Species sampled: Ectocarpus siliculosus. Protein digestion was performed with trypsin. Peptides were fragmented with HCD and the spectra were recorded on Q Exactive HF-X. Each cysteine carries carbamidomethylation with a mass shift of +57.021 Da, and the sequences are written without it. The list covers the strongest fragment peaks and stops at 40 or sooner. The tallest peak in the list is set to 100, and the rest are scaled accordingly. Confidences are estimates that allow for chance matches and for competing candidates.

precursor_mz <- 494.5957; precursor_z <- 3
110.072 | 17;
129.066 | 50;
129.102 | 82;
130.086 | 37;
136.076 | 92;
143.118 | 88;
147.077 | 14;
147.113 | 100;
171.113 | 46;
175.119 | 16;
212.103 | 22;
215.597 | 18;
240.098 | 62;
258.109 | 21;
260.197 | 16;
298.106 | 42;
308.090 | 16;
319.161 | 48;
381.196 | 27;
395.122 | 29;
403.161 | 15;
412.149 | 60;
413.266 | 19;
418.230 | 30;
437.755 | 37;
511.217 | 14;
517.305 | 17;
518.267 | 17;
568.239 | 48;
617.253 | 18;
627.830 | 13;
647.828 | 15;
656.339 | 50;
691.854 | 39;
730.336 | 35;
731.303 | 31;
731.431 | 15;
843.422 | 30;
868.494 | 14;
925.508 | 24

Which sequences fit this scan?
VAGGSNAGHTIVVGDK
ID confidence: near certain

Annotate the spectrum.
147.113,y1
143.118,a2
129.102,y1-H2O
656.339,y14++
319.161,y3
171.113,b2
691.854,y15++
130.086,y1-NH3
418.230,y4
925.508,y9
110.072,H immonium
517.305,y5
731.431,y7
647.828,y14-NH3++
868.494,y8
627.830,y13++

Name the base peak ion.
The m/z 147.113 peak is y1, meaning the last residue (K), charge 1+.